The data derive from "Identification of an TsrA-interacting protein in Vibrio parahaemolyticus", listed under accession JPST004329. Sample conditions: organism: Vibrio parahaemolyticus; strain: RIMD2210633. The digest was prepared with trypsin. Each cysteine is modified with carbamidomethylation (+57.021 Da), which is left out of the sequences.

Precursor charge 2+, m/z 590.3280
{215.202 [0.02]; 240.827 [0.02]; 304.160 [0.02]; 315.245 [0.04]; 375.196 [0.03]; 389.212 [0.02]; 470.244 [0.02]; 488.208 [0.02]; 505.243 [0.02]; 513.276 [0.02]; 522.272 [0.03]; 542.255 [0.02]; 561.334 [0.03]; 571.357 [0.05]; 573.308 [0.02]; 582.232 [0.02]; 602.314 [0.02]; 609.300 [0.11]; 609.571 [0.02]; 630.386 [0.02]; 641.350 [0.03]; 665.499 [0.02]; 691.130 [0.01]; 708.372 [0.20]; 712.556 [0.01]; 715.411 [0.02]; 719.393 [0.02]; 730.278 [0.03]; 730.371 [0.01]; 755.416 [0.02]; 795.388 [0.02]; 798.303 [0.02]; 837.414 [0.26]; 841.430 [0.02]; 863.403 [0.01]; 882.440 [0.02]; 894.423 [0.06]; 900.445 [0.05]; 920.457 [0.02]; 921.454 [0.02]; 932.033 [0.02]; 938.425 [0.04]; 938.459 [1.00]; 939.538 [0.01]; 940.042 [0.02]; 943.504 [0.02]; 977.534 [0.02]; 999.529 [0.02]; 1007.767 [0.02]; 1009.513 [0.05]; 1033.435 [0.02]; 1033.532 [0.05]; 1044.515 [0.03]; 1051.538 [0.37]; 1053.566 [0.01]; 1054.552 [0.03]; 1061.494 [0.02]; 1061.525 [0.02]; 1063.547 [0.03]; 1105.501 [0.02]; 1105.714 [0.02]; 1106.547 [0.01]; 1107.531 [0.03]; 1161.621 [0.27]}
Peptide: KLTEVSFAER (99%)
Elemental formula: C52H86N14O17
Calculated mass: 1178.6295 Da
Share of listed intensity explained: 61%
Observed mass: 1178.641 Da
Stretches of unproven order: E9-R10
Identified fragments: y2 +ER 304.160 | y3 +A 375.196 | y4 +F 522.272 | y5 +S 609.300 | y6 +V 708.372 | y7 +E 837.414 | y8 +T 938.459 | y9 +L 1051.538 | y4-17 505.243 | y8-18 920.457 | y9-18 1033.532 | b6-17 641.350 | a3 315.245 | y8-18 M+1 921.454